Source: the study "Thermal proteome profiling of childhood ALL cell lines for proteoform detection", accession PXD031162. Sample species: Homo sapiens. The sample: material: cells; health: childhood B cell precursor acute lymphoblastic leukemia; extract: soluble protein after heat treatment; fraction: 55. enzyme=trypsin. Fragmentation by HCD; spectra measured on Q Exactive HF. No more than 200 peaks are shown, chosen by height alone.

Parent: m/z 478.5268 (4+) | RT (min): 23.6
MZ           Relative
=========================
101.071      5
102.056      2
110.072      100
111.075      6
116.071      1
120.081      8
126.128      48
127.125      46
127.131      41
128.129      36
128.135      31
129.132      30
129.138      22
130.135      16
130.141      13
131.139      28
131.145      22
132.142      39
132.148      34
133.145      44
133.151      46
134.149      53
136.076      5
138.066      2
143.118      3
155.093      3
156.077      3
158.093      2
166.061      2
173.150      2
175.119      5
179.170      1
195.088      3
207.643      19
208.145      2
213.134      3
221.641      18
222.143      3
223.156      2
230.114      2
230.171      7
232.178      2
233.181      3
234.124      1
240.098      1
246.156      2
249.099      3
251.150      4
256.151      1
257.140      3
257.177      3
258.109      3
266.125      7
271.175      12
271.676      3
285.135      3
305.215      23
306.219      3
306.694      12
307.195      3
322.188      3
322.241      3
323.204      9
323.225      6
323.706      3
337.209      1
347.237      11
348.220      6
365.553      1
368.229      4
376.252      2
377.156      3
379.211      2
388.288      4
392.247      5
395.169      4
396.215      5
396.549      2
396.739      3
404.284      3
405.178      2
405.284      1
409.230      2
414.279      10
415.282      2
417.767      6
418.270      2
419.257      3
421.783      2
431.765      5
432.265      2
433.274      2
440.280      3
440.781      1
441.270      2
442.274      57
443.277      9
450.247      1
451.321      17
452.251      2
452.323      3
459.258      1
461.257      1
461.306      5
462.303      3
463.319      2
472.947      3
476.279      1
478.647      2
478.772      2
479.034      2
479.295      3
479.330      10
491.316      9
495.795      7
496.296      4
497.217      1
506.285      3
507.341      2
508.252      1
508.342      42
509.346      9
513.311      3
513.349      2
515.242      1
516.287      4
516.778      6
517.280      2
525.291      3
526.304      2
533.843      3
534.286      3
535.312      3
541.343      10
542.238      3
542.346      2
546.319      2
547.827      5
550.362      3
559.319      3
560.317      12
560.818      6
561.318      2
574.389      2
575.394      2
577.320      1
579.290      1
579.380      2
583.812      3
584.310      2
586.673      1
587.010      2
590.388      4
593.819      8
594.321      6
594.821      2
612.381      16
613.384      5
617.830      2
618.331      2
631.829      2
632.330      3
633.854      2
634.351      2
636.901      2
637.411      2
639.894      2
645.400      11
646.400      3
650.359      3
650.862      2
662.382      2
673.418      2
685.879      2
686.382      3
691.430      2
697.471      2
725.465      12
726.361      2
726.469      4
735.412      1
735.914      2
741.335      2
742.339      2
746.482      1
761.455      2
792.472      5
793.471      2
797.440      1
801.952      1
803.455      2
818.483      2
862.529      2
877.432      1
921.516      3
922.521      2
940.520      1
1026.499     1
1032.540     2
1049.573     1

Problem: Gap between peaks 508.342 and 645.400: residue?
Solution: The residue matching the gap of 137.058 is histidine (H), residue mass 137.059.

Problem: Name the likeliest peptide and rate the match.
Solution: [+304.2071]-HVALHQEFHGK[+304.2071] [very high]

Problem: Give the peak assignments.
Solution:
101.07,immonium Q
102.06,immonium E
110.07,immonium H
111.08,immonium H isotope
120.08,immonium F
126.13,reporter ion
127.13,reporter ion
127.13,reporter ion
128.13,reporter ion
128.14,reporter ion
129.13,reporter ion
129.14,reporter ion
130.14,reporter ion
130.14,reporter ion
131.14,reporter ion
131.15,reporter ion
132.14,reporter ion
132.15,reporter ion
133.15,reporter ion
133.15,reporter ion
134.15,reporter ion
195.09,internal-HG
221.64,b1^2+
222.14,b1^2+ isotope
223.16,internal-LH-28
230.11,internal-QE-28
240.10,internal-QE-18
251.15,internal-LH
257.14,internal-FH-28
258.11,internal-QE
266.13,internal-HQ
271.18,b2^2+
271.68,b2^2+ isotope
285.14,internal-FH
305.22,intact tag
306.22,intact tag isotope
306.69,b3^2+
307.20,b3^2+ isotope
322.19,internal-ALH
323.20,y3^2+
323.71,y3^2+ isotope
377.16,internal-HQE-18
379.21,internal-LHQ
395.17,internal-HQE
396.22,y7^3+
396.55,y7^3+ isotope
396.74,y4^2+
405.18,internal-QEF
414.28,a1
415.28,a1 isotope
431.77,b5^2+
432.27,b5^2+ isotope
442.27,b1
443.28,b1 isotope
450.25,internal-ALHQ
451.32,y1
452.25,y5-18^2+
452.32,y1 isotope
461.26,y5^2+
491.32,y2-17
495.80,b6^2+
496.30,b6^2+ isotope
508.25,internal-LHQE
508.34,y2
509.35,y2 isotope
513.35,a2
516.29,y6-18^2+
516.78,y6-17^2+
517.28,y6-17^2+ isotope
525.29,y6^2+
541.34,b2
542.24,internal-HQEF
542.35,b2 isotope
560.32,b7^2+
560.82,b7^2+ isotope
561.32,b7^2+ 2nd isotope
593.82,y7^2+
594.32,y7^2+ isotope
594.82,y7^2+ 2nd isotope
612.38,b3
613.38,b3 isotope
633.85,b8^2+
634.35,b8^2+ isotope
645.40,y3
646.40,y3 isotope
650.36,y8^2+
650.86,y8^2+ isotope
685.88,y9^2+
686.38,y9^2+ isotope
697.47,a4
725.47,b4
726.47,b4 isotope
735.41,y10^2+
735.91,y10^2+ isotope
792.47,y4
793.47,y4 isotope
862.53,b5
921.52,y5
922.52,y5 isotope
1032.54,y6-17
1049.57,y6

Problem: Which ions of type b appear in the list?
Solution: b1, b2, b3, b4, b5, b6, b7 and b8.

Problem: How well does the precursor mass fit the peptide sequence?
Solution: Error in ppm: +0.5 (calculated m/z 478.5266).

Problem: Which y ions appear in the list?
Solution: y1, y2, y3, y4, y5, y6, y7, y8, y9 and y10.